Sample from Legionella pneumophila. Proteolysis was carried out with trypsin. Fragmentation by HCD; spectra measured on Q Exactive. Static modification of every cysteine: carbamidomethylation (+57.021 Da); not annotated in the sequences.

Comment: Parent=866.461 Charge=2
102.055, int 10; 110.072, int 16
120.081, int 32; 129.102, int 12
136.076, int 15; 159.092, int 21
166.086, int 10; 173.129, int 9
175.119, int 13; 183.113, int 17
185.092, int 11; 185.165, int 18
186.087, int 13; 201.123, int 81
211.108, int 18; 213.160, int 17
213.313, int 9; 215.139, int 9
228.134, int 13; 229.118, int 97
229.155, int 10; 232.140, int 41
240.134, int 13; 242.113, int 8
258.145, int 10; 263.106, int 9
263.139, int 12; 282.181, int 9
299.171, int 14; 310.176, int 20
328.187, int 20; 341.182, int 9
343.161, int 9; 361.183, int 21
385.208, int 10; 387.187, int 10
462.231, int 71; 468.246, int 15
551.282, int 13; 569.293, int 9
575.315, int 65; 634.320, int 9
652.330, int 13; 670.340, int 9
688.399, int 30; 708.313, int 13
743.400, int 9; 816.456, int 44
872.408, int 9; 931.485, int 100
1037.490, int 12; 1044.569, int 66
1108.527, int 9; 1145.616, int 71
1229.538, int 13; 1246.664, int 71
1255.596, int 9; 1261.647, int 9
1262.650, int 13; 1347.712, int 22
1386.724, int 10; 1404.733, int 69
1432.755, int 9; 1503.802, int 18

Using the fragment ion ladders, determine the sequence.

A neutral mass of 1730.907 Da follows from the precursor at m/z 866.461 with charge 2+.

Reading the y ions from the C-terminus, with water plus a proton (19.018) as the start:
y1 175.119: +156.101 = R
y2 232.140: +57.021 = G
y3 361.183: +129.043 = E
y4 462.231: +101.048 = T
y5 575.315: +113.084 = L/I
y6 688.399: +113.084 = L/I
y7 816.456: +128.057 = Q
y8 931.485: +115.029 = D
y9 1044.569: +113.084 = L/I
y10 1145.616: +101.047 = T
y11 1246.664: +101.048 = T
y12 1347.712: +101.048 = T
y13 1404.733: +57.021 = G
y14 1503.802: +99.069 = V
Whole peptide (MH+) minus the last y ion: 228.11 = a gap that could be D + L/I, or E + V, or M + P

From the N-terminus, the b series, with one proton (1.007) as its origin:
b2 229.118: +228.111 = a gap that could be D + L/I, or E + V, or M + P
b3 328.187: +99.069 = V
b4 385.208: +57.021 = G

So far the sequence reads {228.111}VGTTTLDQLLTEGR, with masses in place of the unread parts. L is written for L/I.

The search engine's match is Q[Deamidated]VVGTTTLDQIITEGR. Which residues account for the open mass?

Q[Deamidated]V accounts for the 228.111 gap (calc. 228.111).
Total: 1730.905 Da calculated, 1730.907 Da from the precursor.

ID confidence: 99%
Assignments: 102.055: a1, 175.119: y1, 201.123: a2, 211.108: b2-H2O, 215.139: int. TL, 229.118: b2, 232.140: y2, 240.134: int. VGT-H2O, 258.145: int. VGT, 310.176: b3-H2O, 328.187: b3, 361.183: y3, 385.208: b4, 462.231: y4, 468.246: b5-H2O, 569.293: b6-H2O, 575.315: y5, 670.340: b7-H2O, 688.399: y6, 743.400: y14-H2O++, 816.456: y7, 931.485: y8, 1044.569: y9, 1145.616: y10, 1246.664: y11, 1347.712: y12, 1386.724: y13-H2O, 1404.733: y13, 1503.802: y14